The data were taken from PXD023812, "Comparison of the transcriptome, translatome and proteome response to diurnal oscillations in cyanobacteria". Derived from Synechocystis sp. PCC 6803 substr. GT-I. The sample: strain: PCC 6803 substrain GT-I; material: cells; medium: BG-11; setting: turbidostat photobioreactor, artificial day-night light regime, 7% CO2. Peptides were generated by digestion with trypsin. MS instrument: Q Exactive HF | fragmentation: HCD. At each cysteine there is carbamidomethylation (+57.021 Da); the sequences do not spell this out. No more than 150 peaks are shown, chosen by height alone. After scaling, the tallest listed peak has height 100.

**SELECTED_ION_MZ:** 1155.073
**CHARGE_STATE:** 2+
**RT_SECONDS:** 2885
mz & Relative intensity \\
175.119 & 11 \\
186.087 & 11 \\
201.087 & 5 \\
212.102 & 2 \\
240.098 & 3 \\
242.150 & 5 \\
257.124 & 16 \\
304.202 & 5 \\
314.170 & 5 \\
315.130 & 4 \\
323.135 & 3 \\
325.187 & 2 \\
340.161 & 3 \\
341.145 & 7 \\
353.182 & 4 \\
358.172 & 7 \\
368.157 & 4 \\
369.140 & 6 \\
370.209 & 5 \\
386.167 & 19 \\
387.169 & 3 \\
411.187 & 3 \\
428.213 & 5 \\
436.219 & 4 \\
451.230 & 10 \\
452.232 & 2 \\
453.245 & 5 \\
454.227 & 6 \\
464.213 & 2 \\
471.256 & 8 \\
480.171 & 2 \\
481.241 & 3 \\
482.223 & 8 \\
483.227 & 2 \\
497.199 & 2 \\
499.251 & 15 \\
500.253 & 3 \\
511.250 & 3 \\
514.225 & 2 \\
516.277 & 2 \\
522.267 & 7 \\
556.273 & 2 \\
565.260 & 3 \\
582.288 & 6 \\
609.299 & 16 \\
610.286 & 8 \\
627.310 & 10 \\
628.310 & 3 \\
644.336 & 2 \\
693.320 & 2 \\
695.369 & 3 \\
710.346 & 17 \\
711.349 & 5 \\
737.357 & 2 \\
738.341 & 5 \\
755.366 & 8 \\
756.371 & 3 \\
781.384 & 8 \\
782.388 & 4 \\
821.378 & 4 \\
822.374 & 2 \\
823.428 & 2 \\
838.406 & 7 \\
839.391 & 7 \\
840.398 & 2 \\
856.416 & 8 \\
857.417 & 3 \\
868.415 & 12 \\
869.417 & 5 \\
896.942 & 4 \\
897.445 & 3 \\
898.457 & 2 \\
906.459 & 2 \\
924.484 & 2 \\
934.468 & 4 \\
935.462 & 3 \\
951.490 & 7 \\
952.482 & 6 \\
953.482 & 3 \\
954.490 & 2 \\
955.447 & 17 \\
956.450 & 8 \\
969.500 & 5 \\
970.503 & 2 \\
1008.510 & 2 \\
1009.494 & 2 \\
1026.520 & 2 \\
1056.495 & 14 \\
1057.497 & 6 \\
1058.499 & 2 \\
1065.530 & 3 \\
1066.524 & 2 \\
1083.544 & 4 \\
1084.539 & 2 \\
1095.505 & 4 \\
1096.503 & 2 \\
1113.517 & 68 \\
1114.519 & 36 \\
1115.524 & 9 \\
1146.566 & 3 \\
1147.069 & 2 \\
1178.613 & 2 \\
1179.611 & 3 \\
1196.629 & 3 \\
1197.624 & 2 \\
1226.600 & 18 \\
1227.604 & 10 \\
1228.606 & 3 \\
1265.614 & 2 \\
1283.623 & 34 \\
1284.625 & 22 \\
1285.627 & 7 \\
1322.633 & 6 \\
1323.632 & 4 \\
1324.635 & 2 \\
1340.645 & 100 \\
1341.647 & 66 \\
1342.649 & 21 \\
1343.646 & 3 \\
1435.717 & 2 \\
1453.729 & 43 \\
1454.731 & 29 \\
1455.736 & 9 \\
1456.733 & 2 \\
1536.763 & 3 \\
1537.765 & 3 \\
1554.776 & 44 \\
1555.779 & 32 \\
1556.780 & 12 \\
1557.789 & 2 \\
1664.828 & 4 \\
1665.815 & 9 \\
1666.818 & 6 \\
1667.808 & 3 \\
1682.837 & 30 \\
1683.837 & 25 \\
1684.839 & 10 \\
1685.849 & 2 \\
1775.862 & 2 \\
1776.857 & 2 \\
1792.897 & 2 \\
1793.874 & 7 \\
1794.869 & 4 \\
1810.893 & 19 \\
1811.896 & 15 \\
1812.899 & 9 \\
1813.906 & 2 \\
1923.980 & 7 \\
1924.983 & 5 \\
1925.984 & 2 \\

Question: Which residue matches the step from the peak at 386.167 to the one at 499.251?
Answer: A difference of 113.084 is observed; it matches leucine or isoleucine (L/I), residue mass 113.084.

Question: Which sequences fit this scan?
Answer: {"ANAELQQTLGGLGTSSATSAFER": "very strong, 99%"}

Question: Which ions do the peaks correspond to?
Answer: 175.119 = y(1)+, 451.230 = y(3)+, 522.267 = y(4)+, 609.299 = y(5)+, 710.346 = y(6)+, 781.384 = y(7)+, 868.415 = y(8)+, 955.447 = y(9)+, 1056.495 = y(10)+, 1113.517 = y(11)+, 1226.600 = y(12)+, 1283.623 = y(13)+, 1340.645 = y(14)+, 1453.729 = y(15)+, 1554.776 = y(16)+, 1682.837 = y(17)+, 1810.893 = y(18)+, 1923.980 = y(19)+, 186.087 = b(2)+, 257.124 = b(3)+, 386.167 = b(4)+, 499.251 = b(5)+, 627.310 = b(6)+, 755.366 = b(7)+, 856.416 = b(8)+, 969.500 = b(9)+, 1026.520 = b(10)+, 1083.544 = b(11)+, 1196.629 = b(12)+, 693.320 = y(6)-NH3+, 1095.505 = y(11)-H2O+, 1265.614 = y(13)-H2O+, 1322.633 = y(14)-H2O+, 1435.717 = y(15)-H2O+, 1536.763 = y(16)-H2O+, 1664.828 = y(17)-H2O+, 1665.815 = y(17)-NH3+, 1792.897 = y(18)-H2O+, 1793.874 = y(18)-NH3+, 896.942 = y(18)-H2O++, 240.098 = b(3)-NH3+, 368.157 = b(4)-H2O+, 369.140 = b(4)-NH3+, 481.241 = b(5)-H2O+, 482.223 = b(5)-NH3+, 610.286 = b(6)-NH3+, 737.357 = b(7)-H2O+, 738.341 = b(7)-NH3+, 838.406 = b(8)-H2O+, 839.391 = b(8)-NH3+, 951.490 = b(9)-H2O+, 1008.510 = b(10)-H2O+, 1009.494 = b(10)-NH3+, 1065.530 = b(11)-H2O+, 1178.613 = b(12)-H2O+, 1179.611 = b(12)-NH3+, 358.172 = a(4)+, 471.256 = a(5)+, 1146.566 = precursor-NH3++, 201.087 = internal AE, 242.150 = internal LQ, 314.170 = internal AEL, 315.130 = internal NAE, 370.209 = internal LQQ, 428.213 = internal NAEL, 387.169 = b(4)+ isotope, 452.232 = y(3)+ isotope, 483.227 = b(5)-NH3+ isotope, 500.253 = b(5)+ isotope, 628.310 = b(6)+ isotope, 711.349 = y(6)+ isotope, 756.371 = b(7)+ isotope, 782.388 = y(7)+ isotope, 840.398 = b(8)-NH3+ isotope, 857.417 = b(8)+ isotope, 869.417 = y(8)+ isotope, 897.445 = y(18)-H2O++ isotope, 956.450 = y(9)+ isotope, 970.503 = b(9)+ isotope, 1057.497 = y(10)+ isotope, 1058.499 = y(10)+ 2nd isotope, 1084.539 = b(11)+ isotope, 1096.503 = y(11)-H2O+ isotope, 1114.519 = y(11)+ isotope, 1115.524 = y(11)+ 2nd isotope, 1147.069 = precursor-NH3++ isotope, 1197.624 = b(12)+ isotope, 1227.604 = y(12)+ isotope, 1228.606 = y(12)+ 2nd isotope, 1284.625 = y(13)+ isotope, 1285.627 = y(13)+ 2nd isotope, 1323.632 = y(14)-H2O+ isotope, 1324.635 = y(14)-H2O+ 2nd isotope, 1341.647 = y(14)+ isotope, 1342.649 = y(14)+ 2nd isotope, 1343.646 = y(14)+ 3rd isotope, 1454.731 = y(15)+ isotope, 1455.736 = y(15)+ 2nd isotope, 1456.733 = y(15)+ 3rd isotope, 1537.765 = y(16)-H2O+ isotope, 1555.779 = y(16)+ isotope, 1556.780 = y(16)+ 2nd isotope, 1557.789 = y(16)+ 3rd isotope, 1666.818 = y(17)-NH3+ isotope, 1667.808 = y(17)-NH3+ 2nd isotope, 1683.837 = y(17)+ isotope, 1684.839 = y(17)+ 2nd isotope, 1685.849 = y(17)+ 3rd isotope, 1794.869 = y(18)-NH3+ isotope, 1811.896 = y(18)+ isotope, 1812.899 = y(18)+ 2nd isotope, 1813.906 = y(18)+ 3rd isotope, 1924.983 = y(19)+ isotope, 1925.984 = y(19)+ 2nd isotope

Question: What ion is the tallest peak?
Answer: Peak m/z 1340.645 -> y(14)+: the last 14 residues (GGLGTSSATSAFER), charge 1+.

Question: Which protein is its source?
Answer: Membrane-associated protein Vipp1 (vipp1, Q55707), residues 148 to 170.

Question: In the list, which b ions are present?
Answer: b2, b3, b4, b5, b6, b7, b8, b9, b10, b11 and b12.

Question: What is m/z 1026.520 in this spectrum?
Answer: That peak, m/z 1026.520, is b(10)+: the first 10 residues (ANAELQQTLG), charge 1+.